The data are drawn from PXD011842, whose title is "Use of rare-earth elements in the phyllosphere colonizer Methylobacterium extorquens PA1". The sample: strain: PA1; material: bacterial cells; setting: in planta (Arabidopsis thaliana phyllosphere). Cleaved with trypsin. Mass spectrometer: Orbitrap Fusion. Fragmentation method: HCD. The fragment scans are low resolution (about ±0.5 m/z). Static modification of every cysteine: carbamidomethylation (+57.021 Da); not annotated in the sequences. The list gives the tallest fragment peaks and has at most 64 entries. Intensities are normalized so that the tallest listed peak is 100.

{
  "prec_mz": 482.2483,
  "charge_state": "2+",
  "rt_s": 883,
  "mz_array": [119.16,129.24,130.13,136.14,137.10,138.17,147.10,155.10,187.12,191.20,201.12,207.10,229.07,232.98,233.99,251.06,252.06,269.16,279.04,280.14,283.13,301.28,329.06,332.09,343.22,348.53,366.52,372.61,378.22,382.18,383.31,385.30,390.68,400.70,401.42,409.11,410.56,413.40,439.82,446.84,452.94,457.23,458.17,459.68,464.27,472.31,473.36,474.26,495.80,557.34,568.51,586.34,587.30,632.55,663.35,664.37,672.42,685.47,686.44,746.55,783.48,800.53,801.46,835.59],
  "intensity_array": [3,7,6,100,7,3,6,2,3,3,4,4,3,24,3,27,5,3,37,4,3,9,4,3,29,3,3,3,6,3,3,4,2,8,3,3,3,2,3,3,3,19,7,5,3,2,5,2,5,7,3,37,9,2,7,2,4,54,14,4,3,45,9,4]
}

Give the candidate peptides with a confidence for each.
YDVERPGK [0.99]

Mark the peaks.
- 147.10: y1
- 301.28: y3
- 457.23: y4
- 586.34: y5
- 685.47: y6
- 343.22: y6++
- 800.53: y7
- 279.04: b2
- 378.22: b3
- 663.35: b5
- 129.24: y1-H2O
- 187.12: y2-NH3
- 783.48: y7-NH3
- 251.06: a2
- 458.17: y4 isotope
- 587.30: y5 isotope
- 664.37: b5 isotope
- 686.44: y6 isotope
- 801.46: y7 isotope